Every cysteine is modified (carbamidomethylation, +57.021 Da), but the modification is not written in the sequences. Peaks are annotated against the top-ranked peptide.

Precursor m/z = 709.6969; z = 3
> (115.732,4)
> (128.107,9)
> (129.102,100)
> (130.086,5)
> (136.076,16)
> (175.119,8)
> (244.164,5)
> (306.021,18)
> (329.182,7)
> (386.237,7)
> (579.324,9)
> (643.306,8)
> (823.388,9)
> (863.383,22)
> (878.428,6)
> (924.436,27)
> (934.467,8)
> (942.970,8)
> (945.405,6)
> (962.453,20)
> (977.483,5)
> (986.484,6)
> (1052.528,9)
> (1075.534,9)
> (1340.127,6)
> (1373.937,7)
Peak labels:
175.119 → y1
579.324 → y5
823.388 → y7
924.436 → y8
1052.528 → y9
643.306 → b5
863.383 → b7
962.453 → b8
1075.534 → b9
136.076 → imm Y
Match: (ac)-RLSEDYGVLKTDEGIAYR 35%
Measured neutral mass: 2126.069 Da

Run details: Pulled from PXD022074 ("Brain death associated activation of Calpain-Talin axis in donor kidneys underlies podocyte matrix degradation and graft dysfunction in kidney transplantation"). Sample from Homo sapiens. The protease used was trypsin. The measurements were made on Q Exactive HF.